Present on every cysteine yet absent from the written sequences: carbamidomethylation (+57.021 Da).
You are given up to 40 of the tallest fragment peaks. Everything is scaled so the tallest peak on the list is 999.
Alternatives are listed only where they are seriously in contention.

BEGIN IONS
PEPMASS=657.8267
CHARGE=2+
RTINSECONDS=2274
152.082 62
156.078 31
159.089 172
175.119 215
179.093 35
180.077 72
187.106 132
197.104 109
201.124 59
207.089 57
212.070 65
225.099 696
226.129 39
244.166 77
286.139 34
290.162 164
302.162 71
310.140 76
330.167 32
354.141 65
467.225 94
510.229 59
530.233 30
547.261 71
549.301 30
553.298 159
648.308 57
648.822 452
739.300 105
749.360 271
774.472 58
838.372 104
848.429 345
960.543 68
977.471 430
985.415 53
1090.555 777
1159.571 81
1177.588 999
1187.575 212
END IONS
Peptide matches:
1. HSLEVTTWGER | 99%
PTMs: none | Precursor error: +1.8 ppm | Matched intensity: 74% | Bonds covered: 8 of 10 | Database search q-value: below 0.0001 | Protein's organism: Brucella abortus | Neutral mass: 1313.639 Da | Residues whose order the peaks leave open: W8-E10
Peak identities:
m/z 159.09: immonium W
m/z 175.12: y1
m/z 197.10: a2
m/z 201.12: int(SL)
m/z 207.09: b2-H2O
m/z 225.10: b2
m/z 330.17: int(SLE)
m/z 467.23: b4
m/z 530.23: y4-NH3
m/z 547.26: y4
m/z 648.31: y5
m/z 648.82: precursor-H2O++
m/z 749.36: y6
m/z 848.43: y7
m/z 977.47: y8
m/z 1090.56: y9
m/z 1159.57: y10-H2O
m/z 1177.59: y10

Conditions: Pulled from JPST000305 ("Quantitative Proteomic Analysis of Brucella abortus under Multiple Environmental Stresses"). The sample material stems from Brucella abortus. The sample: strain: 104-M; material: cells. Protease for the digest: trypsin. Run on Q Exactive.